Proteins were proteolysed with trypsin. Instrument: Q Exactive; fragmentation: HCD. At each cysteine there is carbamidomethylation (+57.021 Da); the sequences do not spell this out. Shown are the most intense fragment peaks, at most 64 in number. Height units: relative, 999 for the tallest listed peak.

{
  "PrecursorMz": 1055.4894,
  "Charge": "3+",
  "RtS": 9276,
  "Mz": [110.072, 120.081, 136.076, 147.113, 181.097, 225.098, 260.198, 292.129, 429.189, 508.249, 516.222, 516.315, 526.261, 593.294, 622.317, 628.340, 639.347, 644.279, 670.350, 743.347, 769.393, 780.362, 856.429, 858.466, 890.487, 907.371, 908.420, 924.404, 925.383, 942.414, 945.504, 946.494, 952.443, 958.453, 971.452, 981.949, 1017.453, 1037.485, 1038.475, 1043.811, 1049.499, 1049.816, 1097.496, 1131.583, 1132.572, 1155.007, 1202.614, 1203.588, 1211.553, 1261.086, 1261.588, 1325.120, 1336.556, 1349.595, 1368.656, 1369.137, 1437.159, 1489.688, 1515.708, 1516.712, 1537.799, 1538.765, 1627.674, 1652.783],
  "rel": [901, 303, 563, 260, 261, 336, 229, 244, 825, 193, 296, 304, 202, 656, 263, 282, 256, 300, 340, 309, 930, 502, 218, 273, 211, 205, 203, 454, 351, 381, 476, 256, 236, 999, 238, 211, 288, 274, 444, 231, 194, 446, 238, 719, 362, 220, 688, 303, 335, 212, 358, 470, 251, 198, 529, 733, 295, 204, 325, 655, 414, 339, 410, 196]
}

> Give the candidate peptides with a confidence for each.
YQHSGAVLDCAFYDPTHAWSGGLDQQLK
Conf.: firm, 99%
Competing matches: none in contention

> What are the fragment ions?
imm(H) 110.07, imm(F) 120.08, imm(Y) 136.08, y1+ 147.11, int(HS) 225.10, y2+ 260.20, b2+ 292.13, b3+ 429.19, b4+ 516.22, y4+ 516.32, y11-NH3++ 593.29, b6+ 644.28, y12++ 670.35, b7+ 743.35, y14++ 769.39, b8+ 856.43, y8+ 858.47, y16++ 908.42, y9+ 945.50, y26+++ 958.45, b9+ 971.45, b18++ 1017.45, prec-H2O+++ 1049.50, prec-NH3+++ 1049.82, y19++ 1097.50, y10+ 1131.58, y20++ 1155.01, y11+ 1202.61, y21++ 1211.55, y22++ 1261.09, y22++ isotope 1261.59, y24++ 1325.12, b12+ 1349.60, y25++ 1368.66, y26++ 1437.16, y14+ 1537.80, b14+ 1627.67, y15+ 1652.78